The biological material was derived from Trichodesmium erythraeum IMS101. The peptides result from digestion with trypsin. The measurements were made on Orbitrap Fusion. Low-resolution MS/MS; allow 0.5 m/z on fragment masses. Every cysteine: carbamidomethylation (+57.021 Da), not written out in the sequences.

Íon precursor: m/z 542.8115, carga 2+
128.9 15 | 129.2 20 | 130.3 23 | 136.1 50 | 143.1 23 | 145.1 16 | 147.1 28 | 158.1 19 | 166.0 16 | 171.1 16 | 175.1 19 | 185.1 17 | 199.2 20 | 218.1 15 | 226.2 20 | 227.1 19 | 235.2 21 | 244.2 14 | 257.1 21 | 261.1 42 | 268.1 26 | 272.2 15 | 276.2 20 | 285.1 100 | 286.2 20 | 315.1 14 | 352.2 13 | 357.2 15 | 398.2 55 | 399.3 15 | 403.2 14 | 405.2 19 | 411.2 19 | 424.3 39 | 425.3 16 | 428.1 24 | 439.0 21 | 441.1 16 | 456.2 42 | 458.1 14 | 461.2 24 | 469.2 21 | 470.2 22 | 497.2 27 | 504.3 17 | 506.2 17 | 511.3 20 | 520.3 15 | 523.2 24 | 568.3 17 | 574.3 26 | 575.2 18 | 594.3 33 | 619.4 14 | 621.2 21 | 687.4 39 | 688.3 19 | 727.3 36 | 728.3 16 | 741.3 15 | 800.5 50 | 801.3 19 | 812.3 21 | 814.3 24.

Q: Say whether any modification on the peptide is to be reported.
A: No reportable modification.

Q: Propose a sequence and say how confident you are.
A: FHILLNEAK
ID confidence: high, 99%

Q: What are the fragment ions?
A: {"y1": 147.1, "y2": 218.1, "y4": 461.2, "y5": 574.3, "y6": 687.4, "y7": 800.5, "y8(2+)": 469.2, "b2": 285.1, "b3": 398.2, "b4": 511.3, "a2": 257.1, "b3+i": 399.3, "y6+i": 688.3, "y7+i": 801.3}

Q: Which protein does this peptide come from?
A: RNA methyltransferase, TrmH family, group 3 (Tery_2313, Q112N7), residues 74 to 82.

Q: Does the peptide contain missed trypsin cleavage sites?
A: No, none.

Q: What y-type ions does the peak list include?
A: y1, y2, y4, y5, y6, y7 and y8.

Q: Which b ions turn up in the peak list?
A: b2, b3 and b4.